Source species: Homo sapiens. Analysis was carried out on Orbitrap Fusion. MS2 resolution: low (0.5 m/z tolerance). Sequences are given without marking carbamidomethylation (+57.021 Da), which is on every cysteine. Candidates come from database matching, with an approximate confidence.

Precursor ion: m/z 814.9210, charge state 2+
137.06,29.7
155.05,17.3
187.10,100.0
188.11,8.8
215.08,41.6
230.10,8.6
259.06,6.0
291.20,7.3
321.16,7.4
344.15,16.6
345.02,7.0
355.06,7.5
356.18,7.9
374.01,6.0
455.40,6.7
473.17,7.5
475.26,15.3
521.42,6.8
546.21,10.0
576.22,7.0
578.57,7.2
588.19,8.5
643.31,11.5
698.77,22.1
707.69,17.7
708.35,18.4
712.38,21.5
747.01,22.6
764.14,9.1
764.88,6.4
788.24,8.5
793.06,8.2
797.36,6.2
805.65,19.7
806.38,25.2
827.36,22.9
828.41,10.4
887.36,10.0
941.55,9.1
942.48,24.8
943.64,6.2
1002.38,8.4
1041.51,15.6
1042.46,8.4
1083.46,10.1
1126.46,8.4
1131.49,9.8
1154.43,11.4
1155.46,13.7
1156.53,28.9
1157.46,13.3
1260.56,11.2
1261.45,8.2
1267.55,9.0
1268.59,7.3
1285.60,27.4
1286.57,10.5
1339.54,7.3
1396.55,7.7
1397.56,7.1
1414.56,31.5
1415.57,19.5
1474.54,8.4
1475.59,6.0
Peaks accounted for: y(1) +K[Label:13C(6)15N(2)] 155.05; y(2) +K[Label:13C(6)15N(2)] 291.20; y(4) +PS 475.26; y(5) +A 546.21; y(6) +R[Label:13C(6)15N(4)] 712.38; y(7) +D 827.36; y(8) +D 942.48; y(9) +V 1041.51; y(9)++ 521.42; y(10) +D 1156.53; y(11) +E 1285.60; y(11)++ 643.31; y(12) +E 1414.56; y(12)++ 707.69; y(13)++ +L 764.88; b(2) +TL 215.08; b(3) +E 344.15; b(4) +E 473.17; b(5) +D 588.19; b(9) 1083.46; b(10) +A 1154.43; b(13) +PSK[Label:13C(6)15N(2)] 1474.54; y(1)-H2O 137.06; y(11)-H2O 1267.55; y(12)-H2O 1396.55; y(12)-H2O++ 698.77; a(2) 187.10; a(10) 1126.46; prec-H2O++ 805.65; y(7) isotope 828.41; y(8) isotope 943.64; y(9) isotope 1042.46; y(10) isotope 1157.46; y(11) isotope 1286.57; y(12) isotope 1415.57; b(13) isotope 1475.59
Rank 1: TLEEDVDDR[Label:13C(6)15N(4)]APSK[Label:13C(6)15N(2)]K[Label:13C(6)15N(2)]
Certainty: almost certain, 99%
Modifications: a heavy SILAC label on R9, a heavy SILAC label on K13 and a heavy SILAC label on K14; Chemical formula: C48[13C]18H111N11[15N]8O27; Theoretical neutral mass: 1627.8263 Da; Precursor error: +0.7 ppm; Intensity explained: 70%; Protein's organism: Homo sapiens; Observed mass: 1627.827 Da; Order not fixed by the main ion series: P11-S12